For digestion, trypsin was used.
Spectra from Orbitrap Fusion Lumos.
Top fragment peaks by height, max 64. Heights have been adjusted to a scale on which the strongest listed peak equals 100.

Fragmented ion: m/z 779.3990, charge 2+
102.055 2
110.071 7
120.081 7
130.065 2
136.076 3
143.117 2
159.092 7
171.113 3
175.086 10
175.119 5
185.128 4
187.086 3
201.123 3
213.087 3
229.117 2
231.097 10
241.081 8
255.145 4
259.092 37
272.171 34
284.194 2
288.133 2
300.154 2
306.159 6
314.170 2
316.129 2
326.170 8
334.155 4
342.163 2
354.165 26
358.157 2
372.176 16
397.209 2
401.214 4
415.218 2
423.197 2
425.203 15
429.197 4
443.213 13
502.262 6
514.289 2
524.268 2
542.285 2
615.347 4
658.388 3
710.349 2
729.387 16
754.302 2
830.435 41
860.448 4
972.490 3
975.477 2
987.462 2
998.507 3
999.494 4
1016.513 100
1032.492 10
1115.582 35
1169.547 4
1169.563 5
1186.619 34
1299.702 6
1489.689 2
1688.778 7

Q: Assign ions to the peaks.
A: 175.119 is y1 +R | 272.171 is y2 +P | 401.214 is y3 +E | 502.262 is y4 +T | 615.347 is y5 +L | 729.387 is y6 +N | 830.435 is y7 +T | 1016.513 is y8 +W | 1115.582 is y9 +V | 1186.619 is y10 +A | 1299.702 is y11 +I | 259.092 is b2 +EE | 372.176 is b3 +I | 443.213 is b4 +A | 542.285 is b5 +V | 255.145 is y2-NH3 | 998.507 is y8-H2O | 999.494 is y8-NH3 | 241.081 is b2-H2O | 354.165 is b3-H2O | 425.203 is b4-H2O | 524.268 is b5-H2O | 710.349 is b6-H2O | 102.055 is a1 | 231.097 is a2 | 415.218 is a4 | 514.289 is a5 | 143.117 is AV-CO internal | 171.113 is AV internal | 185.128 is IA internal | 284.194 is IAV internal | 288.133 is WT internal | 314.170 is EIA internal | 159.092 is immonium W

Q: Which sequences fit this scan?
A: EEIAVWTNLTEPR
Est. probability: 0.99

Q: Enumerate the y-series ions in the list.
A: y1, y2, y3, y4, y5, y6, y7, y8, y9, y10 and y11.

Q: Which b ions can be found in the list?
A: b2, b3, b4 and b5.

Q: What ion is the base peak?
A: At m/z 1016.513 the ion is y8, which denotes the last 8 residues (WTNLTEPR), charge 1+.